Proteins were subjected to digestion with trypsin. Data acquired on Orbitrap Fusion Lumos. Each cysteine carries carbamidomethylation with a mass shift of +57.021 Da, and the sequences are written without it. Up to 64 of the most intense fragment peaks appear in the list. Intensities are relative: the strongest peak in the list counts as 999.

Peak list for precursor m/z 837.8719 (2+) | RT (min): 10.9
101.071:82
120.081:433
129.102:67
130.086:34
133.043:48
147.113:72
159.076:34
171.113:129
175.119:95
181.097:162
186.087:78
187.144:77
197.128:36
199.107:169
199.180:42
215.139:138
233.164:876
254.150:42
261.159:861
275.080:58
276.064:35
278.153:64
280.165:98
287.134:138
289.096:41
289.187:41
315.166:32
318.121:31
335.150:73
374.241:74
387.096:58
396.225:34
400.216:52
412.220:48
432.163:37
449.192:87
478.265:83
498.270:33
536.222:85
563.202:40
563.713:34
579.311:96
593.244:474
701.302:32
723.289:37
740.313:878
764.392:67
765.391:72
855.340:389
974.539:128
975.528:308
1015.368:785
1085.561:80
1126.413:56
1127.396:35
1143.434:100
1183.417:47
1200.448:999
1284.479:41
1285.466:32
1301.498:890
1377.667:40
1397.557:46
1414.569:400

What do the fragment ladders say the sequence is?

The precursor, m/z 837.8719 with charge state 2+, has neutral mass 1673.729 Da.

With water plus a proton (19.018) as the starting point, the y ladder from the C-terminus reads:
y1 175.119: +156.101 = R
y2 335.150: +160.031 = C(+57.02)
y3 449.192: +114.042 = N
y4 536.222: +87.030 = S
y5 593.244: +57.022 = G
y6 740.313: +147.069 = F
y7 855.340: +115.027 = D
y8 1015.368: +160.028 = C(+57.02)
y9 1143.434: +128.066 = Q
y10 1200.448: +57.014 = G
y11 1301.498: +101.050 = T
y12 1414.569: +113.071 = L/I
What remains between the final y ion and the whole peptide (MH+)? 260.17 = a gap that may be F + L/I (this step gives no order)

We read the b series from the N-terminus, starting from a proton (1.007):
b2 261.159: +260.152 = a gap that may be F + L/I (this step gives no order)
b3 374.241: +113.082 = L/I

From these steps alone: [gap 260.152]LTGQCDFGSNCR. I and L are not distinguished.

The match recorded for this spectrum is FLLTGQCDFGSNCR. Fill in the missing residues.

Gap 260.152 -> FL (260.152)
Its calculated mass is 1673.729 Da, and the precursor gives 1673.729.

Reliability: firm
Labelled peaks: 175.119: y1; 335.150: y2; 449.192: y3; 536.222: y4; 593.244: y5; 740.313: y6; 855.340: y7; 1015.368: y8; 1143.434: y9; 1200.448: y10; 1301.498: y11; 1414.569: y12; 261.159: b2; 374.241: b3; 318.121: y2-NH3; 432.163: y3-NH3; 723.289: y6-NH3; 1126.413: y9-NH3; 1183.417: y10-NH3; 1284.479: y11-NH3; 1397.557: y12-NH3; 233.164: a2; 159.076: internal-TG; 186.087: internal-GQ; 187.144: internal-LT-CO; 197.128: internal-LT-H2O; 215.139: internal-LT; 275.080: internal-NC; 276.064: internal-CD; 287.134: internal-TGQ; 289.096: internal-QC; 400.216: internal-LTGQ; 101.071: Q immonium; 120.081: F immonium; 133.043: C(cam) immonium